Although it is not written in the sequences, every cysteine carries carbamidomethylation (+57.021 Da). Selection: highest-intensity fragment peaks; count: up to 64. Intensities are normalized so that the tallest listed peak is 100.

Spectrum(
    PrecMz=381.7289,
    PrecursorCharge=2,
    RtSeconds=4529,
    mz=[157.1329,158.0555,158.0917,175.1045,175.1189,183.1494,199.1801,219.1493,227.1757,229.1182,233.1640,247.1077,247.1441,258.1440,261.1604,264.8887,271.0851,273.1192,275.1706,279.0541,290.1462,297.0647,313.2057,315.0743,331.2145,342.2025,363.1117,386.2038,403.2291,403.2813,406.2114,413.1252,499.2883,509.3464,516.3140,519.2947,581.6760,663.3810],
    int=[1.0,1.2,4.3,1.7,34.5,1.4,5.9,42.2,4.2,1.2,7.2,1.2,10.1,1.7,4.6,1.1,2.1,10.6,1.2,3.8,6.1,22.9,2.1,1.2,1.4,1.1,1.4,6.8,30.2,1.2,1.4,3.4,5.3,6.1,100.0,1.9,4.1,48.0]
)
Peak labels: 275.17 (y2 +QK); 516.31 (y5 +AGL); 663.38 (y6 +F); 247.14 (b2 +VF); 258.14 (y2-NH3); 499.29 (y5-NH3); 219.15 (a2)
Potential peptides:
1. VFAGLQK, 70%
Precursor neutral mass: 761.443 Da

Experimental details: The biological material was derived from Mus musculus. The study asks how the kinase inhibitor dasatinib injures kidney podocytes and causes glomerular toxicity. Differentiated, conditionally immortalized mouse podocytes were treated for 1 h with 2 µM dasatinib or DMSO vehicle (3 replicates each). Tyrosine-phosphorylated proteins were enriched and quantified by label-free spectral counting. The sample: strain: conditionally immortalized mouse podocyte line; material: differentiated podocytes (cultured cells); treatment: dasatinib; dose: 2 µM; time: 1 h treatment; extract: phosphotyrosine immunoprecipitation, in-gel trypsin digest. The digestion used trypsin. Data were collected on Q Exactive.